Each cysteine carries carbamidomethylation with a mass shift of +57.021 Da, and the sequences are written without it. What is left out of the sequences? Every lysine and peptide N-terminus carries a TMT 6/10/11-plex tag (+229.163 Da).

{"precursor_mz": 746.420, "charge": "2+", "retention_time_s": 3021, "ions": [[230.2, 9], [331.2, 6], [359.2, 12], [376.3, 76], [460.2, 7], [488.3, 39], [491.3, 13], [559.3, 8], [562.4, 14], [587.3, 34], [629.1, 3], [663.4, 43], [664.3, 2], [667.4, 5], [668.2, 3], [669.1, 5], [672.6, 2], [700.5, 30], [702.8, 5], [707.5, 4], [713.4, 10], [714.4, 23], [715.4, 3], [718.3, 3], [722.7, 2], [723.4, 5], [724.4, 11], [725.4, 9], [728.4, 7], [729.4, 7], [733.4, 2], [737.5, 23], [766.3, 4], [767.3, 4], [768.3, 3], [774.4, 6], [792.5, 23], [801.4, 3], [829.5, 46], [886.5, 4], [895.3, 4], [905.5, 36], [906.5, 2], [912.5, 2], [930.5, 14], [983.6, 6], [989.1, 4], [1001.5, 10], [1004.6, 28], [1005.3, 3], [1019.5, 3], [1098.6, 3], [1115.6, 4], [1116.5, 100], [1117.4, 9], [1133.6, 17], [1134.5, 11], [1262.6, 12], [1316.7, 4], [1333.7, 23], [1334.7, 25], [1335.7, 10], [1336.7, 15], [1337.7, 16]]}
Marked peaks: {"a1": 331.2, "b1": 359.2, "y1": 376.3, "a2": 460.2, "b2": 488.3, "y2": 491.3, "a3": 559.3, "y3": 562.4, "b3": 587.3, "y4": 663.4, "y4 isotope": 664.3, "b4": 700.5, "prec-H2O^2": 737.5, "y5-H2O": 774.4, "y5": 792.5, "a5": 801.4, "b5": 829.5, "y6": 905.5, "y6 isotope": 906.5, "b6-H2O": 912.5, "b6": 930.5, "b7-H2O": 983.6, "b7": 1001.5, "y7": 1004.6, "b8-H2O": 1098.6, "y8-H2O": 1115.6, "b8": 1116.5, "b8 isotope": 1117.4, "y8": 1133.6, "y8 isotope": 1134.5}
Candidate: EEVLETADK [99%]
PTMs: only the fixed ones; Intensity explained: 71%; Cleavages seen: 8 of 8; Precursor neutral mass: 1490.825 Da

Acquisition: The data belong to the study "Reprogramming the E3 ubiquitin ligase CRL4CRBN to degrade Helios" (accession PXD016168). The sample was sourced from Homo sapiens. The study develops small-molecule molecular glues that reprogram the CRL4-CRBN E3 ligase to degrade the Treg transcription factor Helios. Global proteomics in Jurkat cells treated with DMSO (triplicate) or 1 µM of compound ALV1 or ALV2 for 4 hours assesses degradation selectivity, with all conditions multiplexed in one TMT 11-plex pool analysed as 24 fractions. The sample: run type: fraction series; strain: Jurkat; material: cells; health: T-cell acute lymphoblastic leukemia cell line; time: 4 hours; tmt channels: vehicle (DMSO) x3, ALV1 1 µM, ALV2 1 µM; fraction: 2. Digestion: trypsin. Note that the data were acquired on Orbitrap Fusion Lumos with CID fragmentation. MS2 resolution: low (0.5 m/z tolerance).